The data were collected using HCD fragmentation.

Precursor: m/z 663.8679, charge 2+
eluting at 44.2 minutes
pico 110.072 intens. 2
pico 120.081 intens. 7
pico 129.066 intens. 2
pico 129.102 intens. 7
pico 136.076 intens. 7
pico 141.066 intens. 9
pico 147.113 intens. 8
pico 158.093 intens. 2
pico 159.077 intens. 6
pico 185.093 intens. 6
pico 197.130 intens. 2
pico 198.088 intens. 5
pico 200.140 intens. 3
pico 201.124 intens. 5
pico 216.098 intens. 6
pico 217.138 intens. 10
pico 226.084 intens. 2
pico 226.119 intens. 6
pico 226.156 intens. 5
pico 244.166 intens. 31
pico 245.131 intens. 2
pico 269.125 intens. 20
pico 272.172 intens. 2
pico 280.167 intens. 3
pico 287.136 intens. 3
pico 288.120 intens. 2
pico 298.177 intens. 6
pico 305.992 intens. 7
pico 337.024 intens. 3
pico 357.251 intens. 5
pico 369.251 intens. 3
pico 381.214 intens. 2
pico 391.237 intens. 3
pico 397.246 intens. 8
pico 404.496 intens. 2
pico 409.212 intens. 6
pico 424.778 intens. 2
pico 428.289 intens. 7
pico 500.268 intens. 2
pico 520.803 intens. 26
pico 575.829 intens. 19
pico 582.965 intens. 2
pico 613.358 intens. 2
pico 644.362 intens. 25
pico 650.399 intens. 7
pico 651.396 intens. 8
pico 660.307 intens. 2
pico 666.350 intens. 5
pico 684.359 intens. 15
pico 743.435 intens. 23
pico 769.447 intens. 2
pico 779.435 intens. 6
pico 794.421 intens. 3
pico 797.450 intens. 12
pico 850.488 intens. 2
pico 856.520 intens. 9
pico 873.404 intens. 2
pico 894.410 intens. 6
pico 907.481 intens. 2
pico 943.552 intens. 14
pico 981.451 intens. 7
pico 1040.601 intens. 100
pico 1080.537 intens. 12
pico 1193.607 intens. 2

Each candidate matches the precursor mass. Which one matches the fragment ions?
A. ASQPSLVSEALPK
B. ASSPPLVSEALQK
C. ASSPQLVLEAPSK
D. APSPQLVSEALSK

Answer: A

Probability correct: 0.99
Explained peaks:
147.113: y1
244.166: y2
357.251: y3
428.289: y4
644.362: y6
743.435: y7
856.520: y8
943.552: y9
1040.601: y10
520.803: y10^2
159.077: b2
287.136: b3
129.102: y1-H2O
226.156: y2-H2O
575.829: y11-H2O^2
141.066: b2-H2O
269.125: b3-H2O
666.350: b7-NH3
185.093: int PS
198.088: int SQ-H2O
201.124: int SL
216.098: int SQ
226.119: int QP
280.167: int PSL-H2O
288.120: int SEA
298.177: int PSL
397.246: int PSLV